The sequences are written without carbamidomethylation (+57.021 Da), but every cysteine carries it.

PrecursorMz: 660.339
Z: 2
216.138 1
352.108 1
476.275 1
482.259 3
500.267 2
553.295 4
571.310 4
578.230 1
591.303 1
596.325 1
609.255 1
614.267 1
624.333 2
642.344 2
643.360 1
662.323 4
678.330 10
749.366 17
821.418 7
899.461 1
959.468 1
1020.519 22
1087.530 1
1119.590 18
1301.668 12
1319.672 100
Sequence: EAVK[Lactyl]AASDELSK (confidence 90%)
Mods: lactylation on K4; Monoisotopic mass: 1318.6616 Da; Share of listed intensity explained: 84%; Bonds covered: 7 of 11; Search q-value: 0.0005
Interpreted peaks: 1319.672 [parent], 1020.519 [y9], 1119.590 [y10], 749.366 [y7], 678.330 [y6], 553.295 [b5-H2O], 571.310 [b5], 482.259 [b4-H2O], 624.333 [b6-H2O], 642.344 [b6], 500.267 [b4], 476.275 [y4], 591.303 [y5]

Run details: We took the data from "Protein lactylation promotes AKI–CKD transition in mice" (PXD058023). The sample was prepared from Mus musculus. The sample: material: kidney. Protease for the digest: trypsin. Instrument used: timsTOF Pro. Multiply charged fragments may be listed at their singly charged m/z, since the data were charge-deconvoluted.